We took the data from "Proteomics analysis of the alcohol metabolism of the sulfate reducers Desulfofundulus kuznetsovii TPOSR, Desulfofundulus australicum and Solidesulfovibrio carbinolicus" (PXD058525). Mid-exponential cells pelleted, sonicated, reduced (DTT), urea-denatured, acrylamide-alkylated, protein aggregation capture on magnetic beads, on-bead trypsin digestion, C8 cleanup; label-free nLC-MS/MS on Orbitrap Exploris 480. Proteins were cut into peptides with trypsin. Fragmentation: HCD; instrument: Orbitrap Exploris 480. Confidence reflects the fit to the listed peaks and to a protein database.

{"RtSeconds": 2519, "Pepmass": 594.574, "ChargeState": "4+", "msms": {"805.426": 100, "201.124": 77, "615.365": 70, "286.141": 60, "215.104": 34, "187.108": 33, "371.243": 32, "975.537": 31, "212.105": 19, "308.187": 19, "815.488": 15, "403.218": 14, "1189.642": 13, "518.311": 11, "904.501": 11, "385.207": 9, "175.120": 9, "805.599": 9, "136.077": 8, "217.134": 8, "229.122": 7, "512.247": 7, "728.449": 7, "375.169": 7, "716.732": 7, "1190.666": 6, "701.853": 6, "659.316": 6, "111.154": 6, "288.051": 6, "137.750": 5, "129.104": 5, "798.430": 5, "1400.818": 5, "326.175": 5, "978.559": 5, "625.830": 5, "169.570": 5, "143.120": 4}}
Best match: DIGFIHFDKIPNYSLPFPVR, probability 99%
Mods: none
Elemental formula: C115H167N27O28
Source protein: Uncharacterized protein (C3Y92_11400, A0A4V0YQX2)
Position in protein: 126-145
Fragment matches: 136.077 = immonium Y, 175.120 = y1, 201.124 = a2, 212.105 = PN internal, 229.122 = b2, 286.141 = b3, 308.187 = y5 2+, 371.243 = y3, 375.169 = PNY internal, 518.311 = y4, 615.365 = y5, 728.449 = y6, 815.488 = y7, 1189.642 = y10